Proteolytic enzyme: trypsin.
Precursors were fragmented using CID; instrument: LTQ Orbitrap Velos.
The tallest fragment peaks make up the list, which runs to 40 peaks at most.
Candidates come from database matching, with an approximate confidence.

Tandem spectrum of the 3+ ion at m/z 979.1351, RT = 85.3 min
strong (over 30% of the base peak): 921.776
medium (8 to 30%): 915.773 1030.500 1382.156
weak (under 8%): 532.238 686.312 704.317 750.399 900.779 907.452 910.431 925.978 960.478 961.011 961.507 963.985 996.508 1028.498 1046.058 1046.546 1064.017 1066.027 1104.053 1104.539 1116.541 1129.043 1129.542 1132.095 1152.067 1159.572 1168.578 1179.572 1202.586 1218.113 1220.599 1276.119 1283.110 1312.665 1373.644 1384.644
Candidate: TAPDFTATAVM[Oxidation]GDNSFNDKFTLSEVLK [fairly high, 90%]
PTMs: oxidation on M11
Theoretical neutral mass: 2934.3957 Da
Explained intensity: 67%
Backbone bonds with an ion: 8 of 26
Neutral mass: 2934.383 Da
Interpreted peaks:
b5	532.238
b7-H2O	686.312
b7	704.317
y16(2+)	907.452
y25(3+)	921.776
y18(2+)	1030.500
y19(2+)	1066.027
y20(2+)	1116.541
y21(2+)	1152.067
y22(2+)	1202.586
y23(2+)	1276.119
y25-NH3(2+)	1373.644
y25(2+)	1382.156